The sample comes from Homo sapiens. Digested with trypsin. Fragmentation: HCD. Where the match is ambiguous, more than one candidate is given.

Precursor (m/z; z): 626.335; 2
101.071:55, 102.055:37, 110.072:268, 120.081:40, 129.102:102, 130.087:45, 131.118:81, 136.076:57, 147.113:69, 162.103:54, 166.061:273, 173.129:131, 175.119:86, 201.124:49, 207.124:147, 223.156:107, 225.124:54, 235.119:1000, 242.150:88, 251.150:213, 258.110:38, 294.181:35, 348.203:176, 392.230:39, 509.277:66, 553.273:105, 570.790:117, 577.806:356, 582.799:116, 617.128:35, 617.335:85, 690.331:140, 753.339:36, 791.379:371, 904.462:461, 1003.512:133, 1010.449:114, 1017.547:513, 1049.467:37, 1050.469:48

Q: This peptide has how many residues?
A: Length: 11 residues.

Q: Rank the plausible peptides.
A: PHLITHGFSSR
P(correct): 0.99

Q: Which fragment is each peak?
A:
* 175.119 = y1+
* 553.273 = y5+
* 690.331 = y6+
* 791.379 = y7+
* 904.462 = y8+
* 1017.547 = y9+
* 509.277 = y9++
* 577.806 = y10++
* 235.119 = b2+
* 348.203 = b3+
* 207.124 = a2+
* 223.156 = HL-CO internal
* 251.150 = HL internal
* 110.072 = immonium H
* 120.081 = immonium F